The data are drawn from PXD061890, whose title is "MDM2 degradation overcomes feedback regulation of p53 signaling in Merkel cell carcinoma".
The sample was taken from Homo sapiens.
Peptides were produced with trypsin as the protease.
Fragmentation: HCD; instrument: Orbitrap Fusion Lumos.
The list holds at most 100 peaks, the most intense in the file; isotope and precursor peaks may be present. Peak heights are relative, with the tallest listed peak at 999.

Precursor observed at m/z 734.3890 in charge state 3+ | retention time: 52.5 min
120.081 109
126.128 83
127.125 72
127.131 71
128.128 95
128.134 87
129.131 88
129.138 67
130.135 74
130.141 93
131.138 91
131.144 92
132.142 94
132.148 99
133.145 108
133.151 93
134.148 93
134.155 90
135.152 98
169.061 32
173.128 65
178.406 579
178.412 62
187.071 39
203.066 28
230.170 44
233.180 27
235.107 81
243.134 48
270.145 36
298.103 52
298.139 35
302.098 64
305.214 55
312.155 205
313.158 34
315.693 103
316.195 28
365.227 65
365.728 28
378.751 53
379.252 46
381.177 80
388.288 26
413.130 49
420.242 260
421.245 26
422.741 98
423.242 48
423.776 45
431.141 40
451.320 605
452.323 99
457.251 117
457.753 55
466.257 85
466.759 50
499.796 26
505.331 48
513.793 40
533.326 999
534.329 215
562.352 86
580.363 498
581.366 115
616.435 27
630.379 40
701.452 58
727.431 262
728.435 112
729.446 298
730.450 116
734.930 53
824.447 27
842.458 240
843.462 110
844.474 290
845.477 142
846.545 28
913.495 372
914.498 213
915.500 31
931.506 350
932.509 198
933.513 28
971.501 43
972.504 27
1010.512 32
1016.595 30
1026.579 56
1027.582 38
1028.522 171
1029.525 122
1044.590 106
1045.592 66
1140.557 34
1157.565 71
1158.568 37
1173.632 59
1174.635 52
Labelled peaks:
120.08 imm. F
126.13 reporter ion
127.13 reporter ion
127.13 reporter ion
128.13 reporter ion
128.13 reporter ion
129.13 reporter ion
129.14 reporter ion
130.14 reporter ion
130.14 reporter ion
131.14 reporter ion
131.14 reporter ion
132.14 reporter ion
132.15 reporter ion
133.15 reporter ion
133.15 reporter ion
134.15 reporter ion
134.16 reporter ion
135.15 reporter ion
169.06 int. EG-H2O
187.07 int. EG
203.07 int. DS
243.13 int. LE
302.10 int. GED
305.21 cleaved tag
312.16 int. PVD
313.16 int. PVD 13C
420.24 b(1)
421.25 b(1) 13C
431.14 int. EGED
451.32 y(1)
452.32 y(1) 13C
505.33 a(2)
533.33 b(2)
534.33 b(2) 13C
562.35 y(2)-H2O
580.36 y(2)
581.37 y(2) 13C
630.38 b(3)
701.45 a(4)
727.43 y(3)
728.44 y(3) 13C
729.45 b(4)
730.45 b(4) 13C
824.45 y(4)-H2O
842.46 y(4)
843.46 y(4) 13C
844.47 b(5)
845.48 b(5) 13C
913.50 b(6)-H2O
914.50 b(6)-H2O 13C
915.50 b(6)-H2O 13C2
931.51 b(6)
932.51 b(6) 13C
933.51 b(6) 13C2
971.50 y(5)
972.50 y(5) 13C
1010.51 y(6)-H2O
1016.60 a(7)
1026.58 b(7)-H2O
1027.58 b(7)-H2O 13C
1028.52 y(6)
1029.53 y(6) 13C
1044.59 b(7)
1045.59 b(7) 13C
1157.57 y(7)
1158.57 y(7) 13C
1173.63 b(8)
1174.64 b(8) 13C
Candidate: [TMTpro]-DLPVDSLEGEDFEK[TMTpro]
Assignment confidence: 0.99
Chemical formula: C85[13C]14H155N17[15N]4O34
Cleavages seen: 13 of 13
Protein match: Islet cell autoantigen 1-like protein (ICA1L, Q8NDH6)
Location: 332-345
Taxon: Homo sapiens
Stretches of unproven order: none